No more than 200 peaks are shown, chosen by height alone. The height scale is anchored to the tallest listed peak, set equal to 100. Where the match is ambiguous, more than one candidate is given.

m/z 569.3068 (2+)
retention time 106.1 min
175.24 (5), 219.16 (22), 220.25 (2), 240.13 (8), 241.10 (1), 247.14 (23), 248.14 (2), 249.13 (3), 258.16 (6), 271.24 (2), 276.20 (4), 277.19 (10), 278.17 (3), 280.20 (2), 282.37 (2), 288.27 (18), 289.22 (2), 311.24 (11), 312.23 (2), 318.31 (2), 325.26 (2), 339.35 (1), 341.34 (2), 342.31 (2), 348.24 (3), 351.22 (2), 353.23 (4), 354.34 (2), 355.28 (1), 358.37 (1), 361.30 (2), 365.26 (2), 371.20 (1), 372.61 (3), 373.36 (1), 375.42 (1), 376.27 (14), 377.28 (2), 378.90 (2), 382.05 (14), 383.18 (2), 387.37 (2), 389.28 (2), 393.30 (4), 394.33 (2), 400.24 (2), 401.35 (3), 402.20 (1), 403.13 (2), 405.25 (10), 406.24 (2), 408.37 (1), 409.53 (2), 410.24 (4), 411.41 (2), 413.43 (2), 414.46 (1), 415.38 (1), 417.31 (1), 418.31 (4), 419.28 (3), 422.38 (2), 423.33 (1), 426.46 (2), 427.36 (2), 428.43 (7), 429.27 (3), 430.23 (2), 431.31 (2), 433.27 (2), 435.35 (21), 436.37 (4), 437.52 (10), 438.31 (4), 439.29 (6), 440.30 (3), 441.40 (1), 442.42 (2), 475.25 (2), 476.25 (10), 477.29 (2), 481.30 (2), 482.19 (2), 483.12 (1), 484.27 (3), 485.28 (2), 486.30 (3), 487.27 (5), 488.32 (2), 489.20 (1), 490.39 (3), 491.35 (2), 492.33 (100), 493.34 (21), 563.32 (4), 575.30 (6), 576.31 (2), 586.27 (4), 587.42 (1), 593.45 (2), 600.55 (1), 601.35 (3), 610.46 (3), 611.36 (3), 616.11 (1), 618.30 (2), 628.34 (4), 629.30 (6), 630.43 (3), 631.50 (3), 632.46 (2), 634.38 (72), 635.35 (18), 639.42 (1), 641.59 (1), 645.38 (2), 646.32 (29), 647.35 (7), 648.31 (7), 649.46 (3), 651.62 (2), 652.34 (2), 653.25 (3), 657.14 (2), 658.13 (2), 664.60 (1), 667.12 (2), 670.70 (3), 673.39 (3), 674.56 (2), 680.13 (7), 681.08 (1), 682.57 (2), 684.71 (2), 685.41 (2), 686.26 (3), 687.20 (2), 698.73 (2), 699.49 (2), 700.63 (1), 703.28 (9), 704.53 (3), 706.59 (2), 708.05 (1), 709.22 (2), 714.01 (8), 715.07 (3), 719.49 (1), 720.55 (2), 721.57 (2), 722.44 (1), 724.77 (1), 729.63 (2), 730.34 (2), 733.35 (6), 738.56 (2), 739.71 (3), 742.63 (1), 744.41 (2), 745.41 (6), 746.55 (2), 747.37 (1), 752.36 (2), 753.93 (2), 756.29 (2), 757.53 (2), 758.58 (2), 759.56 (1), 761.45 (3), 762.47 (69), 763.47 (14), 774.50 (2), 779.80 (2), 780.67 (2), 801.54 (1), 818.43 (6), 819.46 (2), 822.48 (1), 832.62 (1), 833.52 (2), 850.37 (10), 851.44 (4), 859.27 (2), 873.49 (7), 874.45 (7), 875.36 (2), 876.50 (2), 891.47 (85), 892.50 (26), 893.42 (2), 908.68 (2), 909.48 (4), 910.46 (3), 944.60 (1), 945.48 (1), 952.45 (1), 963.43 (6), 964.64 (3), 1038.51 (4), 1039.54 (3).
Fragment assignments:
175.24 y1
288.27 y2
435.35 y3
492.33 y4
563.32 y5
634.38 y6
762.47 y7
382.05 y7^2
891.47 y8
1038.51 y9
247.14 b2
376.27 b3
575.30 b5
646.32 b6
703.28 b7
850.37 b8
963.43 b9
745.41 y7-NH3
873.49 y8-H2O
874.45 y8-NH3
486.30 b4-H2O
487.27 b4-NH3
628.34 b6-H2O
629.30 b6-NH3
219.16 a2
348.24 a3
476.25 a4
377.28 b3+i
436.37 y3+i
488.32 b4-NH3+i
493.34 y4+i
576.31 b5+i
630.43 b6-NH3+i
635.35 y6+i
647.35 b6+i
746.55 y7-NH3+i
763.47 y7+i
851.44 b8+i
875.36 y8-NH3+i
892.50 y8+i
1039.54 y9+i
Best candidate: VFEQAAGFLR (0.99)
Mods: none; Precursor mass error: +1.1 ppm; Share of listed intensity explained: 63%; Bonds covered: 9 of 9; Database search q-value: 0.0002; Observed mass: 1136.599 Da; Residues whose order the peaks leave open: none

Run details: For digestion, trypsin was used. Fragmentation: CID. MS2 resolution: low (0.5 m/z tolerance).